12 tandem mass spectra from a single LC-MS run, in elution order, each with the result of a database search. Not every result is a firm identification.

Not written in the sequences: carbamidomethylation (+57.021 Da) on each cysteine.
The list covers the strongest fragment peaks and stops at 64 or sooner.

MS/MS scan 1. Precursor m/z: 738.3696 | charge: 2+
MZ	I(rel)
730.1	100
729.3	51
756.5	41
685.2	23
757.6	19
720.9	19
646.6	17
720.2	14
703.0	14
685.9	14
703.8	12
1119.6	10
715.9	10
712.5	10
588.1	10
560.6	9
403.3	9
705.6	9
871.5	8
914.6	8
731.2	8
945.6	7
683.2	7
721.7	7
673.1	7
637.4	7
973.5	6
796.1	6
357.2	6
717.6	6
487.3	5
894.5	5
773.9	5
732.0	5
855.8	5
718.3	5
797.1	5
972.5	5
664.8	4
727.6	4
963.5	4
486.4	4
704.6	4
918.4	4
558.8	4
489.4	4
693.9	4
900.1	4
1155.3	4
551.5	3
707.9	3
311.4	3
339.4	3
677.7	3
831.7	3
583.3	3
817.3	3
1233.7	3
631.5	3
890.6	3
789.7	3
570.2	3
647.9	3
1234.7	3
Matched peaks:
403.3: y3 +PMR
756.5: y6 +PQK
871.5: y7 +D
972.5: y8 +T
1119.6: y9 +F
560.6: y9(2+)
357.2: b3 +QN[+0.9840]I
720.2: b6 +FTD
817.3: b7 +P
945.6: b8 +Q
486.4: b4-18
487.3: b4-17
588.1: b5-17
729.3: precursor-18(2+)
757.6: y6 M+1
Interpretation: QN[+0.9840]IFTDPQKPMR (0.80); else Q[+0.9840]NIFTDPQKPMR (0.10)

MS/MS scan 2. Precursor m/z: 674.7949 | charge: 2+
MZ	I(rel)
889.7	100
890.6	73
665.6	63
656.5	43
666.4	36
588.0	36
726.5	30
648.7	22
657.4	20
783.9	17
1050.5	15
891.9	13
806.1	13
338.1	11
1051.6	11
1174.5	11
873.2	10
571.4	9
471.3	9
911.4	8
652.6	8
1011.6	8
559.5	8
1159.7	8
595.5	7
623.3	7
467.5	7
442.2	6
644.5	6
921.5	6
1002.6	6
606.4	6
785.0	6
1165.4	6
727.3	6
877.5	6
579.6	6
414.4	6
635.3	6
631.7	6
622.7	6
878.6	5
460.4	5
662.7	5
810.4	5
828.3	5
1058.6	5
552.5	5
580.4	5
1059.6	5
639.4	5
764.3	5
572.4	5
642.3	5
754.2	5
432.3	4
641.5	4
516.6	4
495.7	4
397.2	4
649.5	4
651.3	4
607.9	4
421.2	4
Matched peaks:
338.1: y2 +YR
467.5: y3 +E
595.5: y4 +Q
726.5: y5 +M
889.7: y6 +Y
1002.6: y7 +L
588.0: y9(2+) +N[+0.9840]G
460.4: b5
623.3: b6 +Y
1011.6: b9 +MQE
606.4: b6-17
1174.5: b10 or y9
665.6: precursor-18(2+)
727.3: y5 M+1
890.6: y6 M+1
Interpretation: SSN[+0.9840]GLYMQEYR (0.98)

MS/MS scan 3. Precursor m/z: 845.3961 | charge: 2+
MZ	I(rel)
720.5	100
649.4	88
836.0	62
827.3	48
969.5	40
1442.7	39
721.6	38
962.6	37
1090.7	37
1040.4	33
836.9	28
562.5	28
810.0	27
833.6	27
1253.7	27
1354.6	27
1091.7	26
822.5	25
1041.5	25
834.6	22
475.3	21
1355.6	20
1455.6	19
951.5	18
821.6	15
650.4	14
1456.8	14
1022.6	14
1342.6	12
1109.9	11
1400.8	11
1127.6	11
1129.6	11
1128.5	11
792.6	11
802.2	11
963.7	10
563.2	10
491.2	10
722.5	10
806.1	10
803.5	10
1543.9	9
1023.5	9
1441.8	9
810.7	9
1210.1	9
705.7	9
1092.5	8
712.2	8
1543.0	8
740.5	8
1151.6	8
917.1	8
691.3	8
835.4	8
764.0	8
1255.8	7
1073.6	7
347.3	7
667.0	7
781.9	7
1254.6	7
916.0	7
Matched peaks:
347.3: y3 +LSK
475.3: y4 +Q
562.5: y5 +S
649.4: y6 +S
720.5: y7 +A
833.6: y8 +I
962.6: y9 +E
1090.7: y10 +Q
1253.7: y11 +Y
1354.6: y12 +T
1441.8: y13 +S
969.5: b8
1040.4: b9 +A
1127.6: b10 +S
1342.6: b12 +SQ
1455.6: b13 +L
1073.6: y10-17
792.6: y14-18(2+)
951.5: b8-18
1022.6: b9-18
836.0: precursor-18(2+)
650.4: y6 M+1
721.6: y7 M+1
963.7: y9 M+1
1023.5: b9-18 M+1
1041.5: b9 M+1
1091.7: y10 M+1
1254.6: y11 M+1
1355.6: y12 M+1
Interpretation: SCSTYQEIASSQLSK selected as M+1 (0.99)

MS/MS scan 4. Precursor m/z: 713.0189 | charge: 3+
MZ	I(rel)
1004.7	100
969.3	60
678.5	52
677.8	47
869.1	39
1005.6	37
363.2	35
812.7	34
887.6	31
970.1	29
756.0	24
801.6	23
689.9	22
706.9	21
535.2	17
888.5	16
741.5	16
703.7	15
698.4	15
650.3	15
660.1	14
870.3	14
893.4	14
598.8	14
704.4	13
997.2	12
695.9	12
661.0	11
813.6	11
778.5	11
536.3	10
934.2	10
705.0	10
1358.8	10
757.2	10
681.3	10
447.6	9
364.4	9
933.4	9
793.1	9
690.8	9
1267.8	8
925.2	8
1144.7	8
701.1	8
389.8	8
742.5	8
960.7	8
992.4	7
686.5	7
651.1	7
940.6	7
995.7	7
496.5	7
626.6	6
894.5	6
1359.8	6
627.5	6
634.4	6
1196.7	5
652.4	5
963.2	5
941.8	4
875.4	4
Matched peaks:
363.2: y3 +GMR
535.2: y5 +GD
650.3: y6 +D
778.5: y7 +K
389.8: y7(2+)
893.4: y8 +D
992.4: y9 +V
1196.7: y11 +GF
598.8: y11(2+)
634.4: y12(2+) +A
698.4: y13(2+) +Q
756.0: y14(2+) +D
812.7: y15(2+) +L
869.1: y16(2+) +L
933.4: y17(2+) +E
969.3: y18(2+) +A
1004.7: y19(2+) +A
741.5: b7
940.6: b9 +QA
1144.7: b11 +GF
1358.8: b13 +VD
801.6: b15(2+) +KD
887.6: b17(2+) +GD
875.4: y8-18
706.9: precursor-18(3+)
651.1: y6 M+1
742.5: b7 M+1
894.5: y8 M+1
941.8: b9 M+1
1359.8: b13 M+1
Interpretation: KAAELLDQAGFVDKDGDGMR selected as M+1 (0.99)

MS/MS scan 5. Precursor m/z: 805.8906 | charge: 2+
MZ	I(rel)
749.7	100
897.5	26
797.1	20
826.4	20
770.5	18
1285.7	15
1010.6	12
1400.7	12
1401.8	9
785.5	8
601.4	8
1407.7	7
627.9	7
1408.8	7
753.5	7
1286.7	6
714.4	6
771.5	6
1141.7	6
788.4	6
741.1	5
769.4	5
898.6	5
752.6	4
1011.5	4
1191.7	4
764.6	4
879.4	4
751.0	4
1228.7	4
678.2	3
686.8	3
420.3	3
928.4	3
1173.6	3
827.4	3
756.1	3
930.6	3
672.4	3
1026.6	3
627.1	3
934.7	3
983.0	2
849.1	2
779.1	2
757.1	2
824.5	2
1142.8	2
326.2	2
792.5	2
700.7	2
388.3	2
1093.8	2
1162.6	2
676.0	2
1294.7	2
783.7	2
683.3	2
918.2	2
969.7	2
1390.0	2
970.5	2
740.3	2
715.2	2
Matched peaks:
420.3: y4
769.4: y7 +SYV
826.4: y8 +G
897.5: y9 +A
1010.6: y10 +I
1141.7: y11 +M
1228.7: y12 +S
1285.7: y13 +G
1400.7: y14 +N[+0.9840]
749.7: y15(2+) +P
326.2: b3 +IPN[+0.9840]
601.4: b6 +GSM
714.4: b7 +I
785.5: b8 +A
1191.7: b12
1407.7: b14 +TD
824.5: b9-18
1173.6: b12-18
797.1: precursor-18(2+)
827.4: y8 M+1
898.6: y9 M+1
1011.5: y10 M+1
1142.8: y11 M+1
1286.7: y13 M+1
1401.8: y14 M+1
1408.8: b14 M+1
Interpretation: IPN[+0.9840]GSMIAGSYVTDGK (0.98)

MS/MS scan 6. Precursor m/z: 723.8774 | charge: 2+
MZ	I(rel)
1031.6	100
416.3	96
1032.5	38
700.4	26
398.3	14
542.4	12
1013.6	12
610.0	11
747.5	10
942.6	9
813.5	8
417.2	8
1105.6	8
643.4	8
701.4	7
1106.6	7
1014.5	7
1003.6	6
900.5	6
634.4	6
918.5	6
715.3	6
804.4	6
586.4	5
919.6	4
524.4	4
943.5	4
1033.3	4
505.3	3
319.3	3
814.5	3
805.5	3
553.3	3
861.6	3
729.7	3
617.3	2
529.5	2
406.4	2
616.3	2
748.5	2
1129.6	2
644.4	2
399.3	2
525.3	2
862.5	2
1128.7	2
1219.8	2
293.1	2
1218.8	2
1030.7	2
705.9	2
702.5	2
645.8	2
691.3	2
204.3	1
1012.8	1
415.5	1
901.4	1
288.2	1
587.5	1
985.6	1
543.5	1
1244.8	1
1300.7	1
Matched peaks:
319.3: y3 +N[+0.9840]GK
416.3: y4 +P
529.5: y5 +I
586.4: y6 +G
643.4: y7 +G
700.4: y8 +G
813.5: y9 +I
942.6: y10 +E
1105.6: y11 +Y
553.3: y11(2+)
610.0: y12(2+) +I
505.3: b4
634.4: b5 +E
747.5: b6 +I
804.4: b7 +G
861.6: b8 +G
918.5: b9 +G
1031.6: b10 +I
1128.7: b11 +P
398.3: y4-18
616.3: b5-18
617.3: b5-17
900.5: b9-18
1013.6: b10-18
1003.6: a10
417.2: y4 M+1
587.5: y6 M+1
644.4: y7 M+1
701.4: y8 M+1
748.5: b6 M+1
805.5: b7 M+1
814.5: y9 M+1
862.5: b8 M+1
901.4: b9-18 M+1
943.5: y10 M+1
1014.5: b10-18 M+1
1032.5: b10 M+1
1106.6: y11 M+1
Interpretation: EVIYEIGGGIPN[+0.9840]GK (0.95)

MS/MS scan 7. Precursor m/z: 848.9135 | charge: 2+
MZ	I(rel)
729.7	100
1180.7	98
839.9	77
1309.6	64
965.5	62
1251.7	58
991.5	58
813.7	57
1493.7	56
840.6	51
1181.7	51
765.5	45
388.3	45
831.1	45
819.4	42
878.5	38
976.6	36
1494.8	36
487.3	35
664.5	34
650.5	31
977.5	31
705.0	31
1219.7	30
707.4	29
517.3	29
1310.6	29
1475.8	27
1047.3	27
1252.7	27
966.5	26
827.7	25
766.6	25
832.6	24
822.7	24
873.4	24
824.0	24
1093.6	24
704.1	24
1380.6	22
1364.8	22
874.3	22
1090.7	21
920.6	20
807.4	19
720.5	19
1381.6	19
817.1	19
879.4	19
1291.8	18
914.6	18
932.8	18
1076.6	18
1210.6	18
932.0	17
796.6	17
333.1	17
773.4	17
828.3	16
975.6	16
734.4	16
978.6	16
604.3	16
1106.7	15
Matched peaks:
388.3: y4
487.3: y5 +V
650.5: y6 +Y
765.5: y7 +D
878.5: y8 +I
965.5: y9 +S
1093.6: y10 +Q
1180.7: y11 +S
1251.7: y12 +A
1364.8: y13 +L
333.1: b3 +N[+0.9840]GC
517.3: b5 +LA
604.3: b6 +S
819.4: b8 +QS
1210.6: b11 +IDY
1309.6: b12 +V
1380.6: b13 +A
1493.7: b14 +L
1475.8: b14-18
839.9: precursor-18(2+)
766.6: y7 M+1
879.4: y8 M+1
966.5: y9 M+1
1181.7: y11 M+1
1252.7: y12 M+1
1310.6: b12 M+1
1381.6: b13 M+1
1494.8: b14 M+1
Interpretation: N[+0.9840]GCLASQSIDYVALGK (0.99)

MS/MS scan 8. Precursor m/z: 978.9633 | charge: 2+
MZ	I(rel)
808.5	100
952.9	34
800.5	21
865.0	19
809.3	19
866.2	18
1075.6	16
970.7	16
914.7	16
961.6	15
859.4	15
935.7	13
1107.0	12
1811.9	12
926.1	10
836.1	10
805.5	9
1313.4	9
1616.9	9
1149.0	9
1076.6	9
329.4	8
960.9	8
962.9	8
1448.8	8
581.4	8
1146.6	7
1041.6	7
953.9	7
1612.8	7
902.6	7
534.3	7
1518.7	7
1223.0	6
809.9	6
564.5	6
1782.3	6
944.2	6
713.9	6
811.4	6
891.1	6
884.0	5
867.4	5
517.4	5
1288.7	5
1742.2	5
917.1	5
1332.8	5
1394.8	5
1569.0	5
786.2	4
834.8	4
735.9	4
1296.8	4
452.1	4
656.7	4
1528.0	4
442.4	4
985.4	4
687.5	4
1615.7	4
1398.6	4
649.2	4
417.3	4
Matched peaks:
517.4: y5
961.6: y9
1075.6: y10 +N
1146.6: y11 +A
1332.8: y12 +W
1518.7: y14 +AD
1615.7: y15 +P
808.5: y15(2+)
865.0: y16(2+) +I
811.4: b7
329.4: y3-18
1076.6: y10 M+1
Interpretation: VEIPADWANAQ[+0.9840]DEAVEAK (0.60); else VEIPADWAN[+0.9840]AQDEAVEAK (0.25); else something else (0.15)

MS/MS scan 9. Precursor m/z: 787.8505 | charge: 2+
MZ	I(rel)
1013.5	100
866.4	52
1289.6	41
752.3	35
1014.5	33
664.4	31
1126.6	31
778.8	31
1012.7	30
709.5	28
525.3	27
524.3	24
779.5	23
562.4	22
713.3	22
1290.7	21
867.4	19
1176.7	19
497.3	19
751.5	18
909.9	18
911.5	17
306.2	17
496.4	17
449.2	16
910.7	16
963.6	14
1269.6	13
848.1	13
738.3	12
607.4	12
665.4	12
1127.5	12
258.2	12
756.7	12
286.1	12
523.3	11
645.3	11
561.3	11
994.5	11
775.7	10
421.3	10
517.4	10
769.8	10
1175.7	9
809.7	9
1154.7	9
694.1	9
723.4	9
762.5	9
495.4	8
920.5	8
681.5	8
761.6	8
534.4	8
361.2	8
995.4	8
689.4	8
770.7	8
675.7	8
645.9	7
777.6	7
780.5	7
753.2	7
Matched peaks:
306.2: y2 +MR
607.4: y5 +N[+0.9840]AD
664.4: y6 +G
866.4: y8 +SD
1013.5: y9 +F
1126.6: y10 +L
1289.6: y11 +Y
645.3: y11(2+)
286.1: b2 +WV
449.2: b3 +Y
562.4: b4 +L
709.5: b5 +F
911.5: b7 +SD
1154.7: b10 +GN[+0.9840]A
1269.6: b11 +D
258.2: a2
534.4: a4
681.5: a5
421.3: y3 or a3
778.8: precursor-18(2+)
665.4: y6 M+1
867.4: y8 M+1
1014.5: y9 M+1
1127.5: y10 M+1
1290.7: y11 M+1
Interpretation: WVYLFSDGN[+0.9840]ADMR (0.95)

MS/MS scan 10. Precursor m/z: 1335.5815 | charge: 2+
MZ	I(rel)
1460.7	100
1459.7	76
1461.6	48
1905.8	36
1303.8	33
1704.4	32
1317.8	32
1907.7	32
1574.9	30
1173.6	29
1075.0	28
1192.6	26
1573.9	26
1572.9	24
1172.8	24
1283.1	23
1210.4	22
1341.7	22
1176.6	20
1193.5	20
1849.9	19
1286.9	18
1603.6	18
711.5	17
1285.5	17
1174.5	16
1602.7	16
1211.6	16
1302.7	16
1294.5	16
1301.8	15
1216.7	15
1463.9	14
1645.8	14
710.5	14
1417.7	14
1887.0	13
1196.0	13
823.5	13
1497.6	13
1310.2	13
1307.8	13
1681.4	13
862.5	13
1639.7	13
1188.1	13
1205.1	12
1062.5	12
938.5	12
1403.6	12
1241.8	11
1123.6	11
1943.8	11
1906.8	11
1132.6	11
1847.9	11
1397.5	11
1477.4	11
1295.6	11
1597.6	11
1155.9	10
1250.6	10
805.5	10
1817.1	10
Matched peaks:
710.5: y6
823.5: y7 +I
938.5: y8 +D
1172.8: y10 +FS
1301.8: y11 +E
1459.7: y13 +GT
1572.9: y14 +I
1847.9: y17 +GSM
1210.4: b12
1497.6: b15 +GTE
805.5: y7-18
1887.0: y18-18
1192.6: b12-18
1193.5: b12-18 M+1
1573.9: y14 M+1
Interpretation: TSMSDGWGGSMIGTEFSDIM[+15.9949]YGVPK selected as M+1 (0.90)

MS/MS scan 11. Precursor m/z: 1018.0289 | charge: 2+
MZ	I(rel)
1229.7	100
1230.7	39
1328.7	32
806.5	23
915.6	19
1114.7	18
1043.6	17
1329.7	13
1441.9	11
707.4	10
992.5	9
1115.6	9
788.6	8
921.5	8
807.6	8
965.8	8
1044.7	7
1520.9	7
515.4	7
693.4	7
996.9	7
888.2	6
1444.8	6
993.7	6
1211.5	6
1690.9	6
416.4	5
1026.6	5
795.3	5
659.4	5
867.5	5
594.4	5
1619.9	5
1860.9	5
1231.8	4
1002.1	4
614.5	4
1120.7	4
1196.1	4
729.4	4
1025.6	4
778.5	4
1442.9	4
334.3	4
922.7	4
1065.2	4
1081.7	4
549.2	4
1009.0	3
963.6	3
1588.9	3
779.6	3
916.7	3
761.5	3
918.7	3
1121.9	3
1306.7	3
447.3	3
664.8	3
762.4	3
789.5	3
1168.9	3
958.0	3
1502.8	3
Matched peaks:
416.4: y4
515.4: y5 +V
614.5: y6 +V
729.4: y7 +D
915.6: y9 +GE
1043.6: y10 +Q
1114.7: y11 +A
1229.7: y12 +N[+0.9840]
1328.7: y13 +V
664.8: y13(2+)
1441.9: y14 +L
1588.9: y15 +F
888.2: y17(2+) +GE
447.3: b4
594.4: b5 +F
707.4: b6 +L
806.5: b7 +V
921.5: b8 +N[+0.9840]
992.5: b9 +A
1120.7: b10 +Q
1306.7: b12 +GE
1520.9: b14 +DV
1619.9: b15 +V
1690.9: b16 +A
1860.9: b18 +GI
1025.6: y10-18
1026.6: y10-17
788.6: b7-18
1502.8: b14-18
778.5: a7
1009.0: precursor-18(2+)
789.5: b7-18 M+1
807.6: b7 M+1
916.7: y9 M+1
993.7: b9 M+1
1044.7: y10 M+1
1115.6: y11 M+1
1121.9: b10 M+1
1230.7: y12 M+1
1329.7: y13 M+1
1442.9: y14 M+1
Interpretation: LFGEFLVN[+0.9840]AQGEDVVAGIR (0.99)

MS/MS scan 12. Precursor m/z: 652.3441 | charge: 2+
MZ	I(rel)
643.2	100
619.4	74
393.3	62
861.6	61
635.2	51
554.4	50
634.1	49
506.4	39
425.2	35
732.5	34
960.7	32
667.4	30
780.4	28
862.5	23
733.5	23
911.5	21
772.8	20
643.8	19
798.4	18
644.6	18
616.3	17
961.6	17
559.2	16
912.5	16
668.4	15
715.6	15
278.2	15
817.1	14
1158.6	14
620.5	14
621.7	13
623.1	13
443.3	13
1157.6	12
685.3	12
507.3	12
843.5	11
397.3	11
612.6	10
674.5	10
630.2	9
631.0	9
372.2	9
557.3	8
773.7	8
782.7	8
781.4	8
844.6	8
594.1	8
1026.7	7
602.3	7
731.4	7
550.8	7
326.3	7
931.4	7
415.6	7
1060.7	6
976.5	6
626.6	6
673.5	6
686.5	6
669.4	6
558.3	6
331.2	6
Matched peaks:
278.2: y2 +MK
393.3: y3 +N[+0.9840]
506.4: y4 +L
619.4: y5 +L
732.5: y6 +I
861.6: y7 +E
960.7: y8 +V
443.3: b4
685.3: b6 +EI
798.4: b7 +L
911.5: b8 +L
1026.7: b9 +N[+0.9840]
1157.6: b10 +M
602.3: y5-17
843.5: y7-18
326.3: b3-18
425.2: b4-18
554.4: b5-18
667.4: b6-18
780.4: b7-18
643.2: precursor-18(2+)
507.3: y4 M+1
620.5: y5 M+1
668.4: b6-18 M+1
686.5: b6 M+1
781.4: b7-18 M+1
862.5: y7 M+1
912.5: b8 M+1
961.6: y8 M+1
Interpretation: EDVVEILLN[+0.9840]MK (0.99)

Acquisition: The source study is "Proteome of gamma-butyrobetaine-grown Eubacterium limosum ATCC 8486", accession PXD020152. The sample was taken from Eubacterium limosum. Cells lysed (RIPA, urea/thiourea), TCA precipitated, reduced, alkylated, trypsin digested; online 2D LC (high-pH C18 in 8 fractions, then low-pH C18) on Orbitrap Fusion, data-dependent MS/MS. Protein digestion was performed with trypsin. Instrument used: Orbitrap Fusion. The fragment scans are low resolution (about ±0.5 m/z).